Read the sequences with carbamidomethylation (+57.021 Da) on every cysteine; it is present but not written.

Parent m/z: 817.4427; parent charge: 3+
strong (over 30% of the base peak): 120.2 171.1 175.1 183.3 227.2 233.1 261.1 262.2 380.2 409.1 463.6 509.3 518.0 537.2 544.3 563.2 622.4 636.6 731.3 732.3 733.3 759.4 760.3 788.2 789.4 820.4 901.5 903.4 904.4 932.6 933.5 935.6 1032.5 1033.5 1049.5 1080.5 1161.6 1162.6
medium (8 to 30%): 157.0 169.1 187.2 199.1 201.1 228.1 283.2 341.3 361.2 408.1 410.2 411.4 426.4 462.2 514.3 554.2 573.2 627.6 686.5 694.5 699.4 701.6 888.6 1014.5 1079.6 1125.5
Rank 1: LLGGIDVGPLVAAIEEGSPVTTGER
ID confidence: fairly confident, 90%
Formula: C107H180N28O37
Calculated mass: 2449.3064 Da
Error: -0.1 ppm
Explained intensity: 34%
Cleavages seen: 11 of 24
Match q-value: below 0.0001
Residues whose order the peaks leave open: I5-L10, V11-I14, G17-S18, P19-V20, G23-E24
Fragment annotation: 903.4: y9, 759.4: y7, 563.2: y5, 1032.5: y10, 175.1: y1, 1033.5: y10 isotope, 1161.6: y11, 904.4: y9 isotope, 760.3: y7 isotope, 380.2: y7++, 227.2: b2, 935.6: b10, 544.3: b12-H2O++, 361.2: y3, 199.1: a2, 462.2: y4, 1014.5: y10-H2O, 341.3: b4, 157.0: y1-H2O

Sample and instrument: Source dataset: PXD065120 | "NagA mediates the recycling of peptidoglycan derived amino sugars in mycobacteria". The sample material stems from Mycolicibacterium smegmatis. Sample details: material: whole cells; medium: Middlebrook 7H9; time: mid-exponential phase (OD600 0.8); genotype: nagA deletion mutant. The protein sample was treated with trypsin for digestion. MS/MS acquired on Orbitrap Fusion. MS2 resolution: low (0.5 m/z tolerance).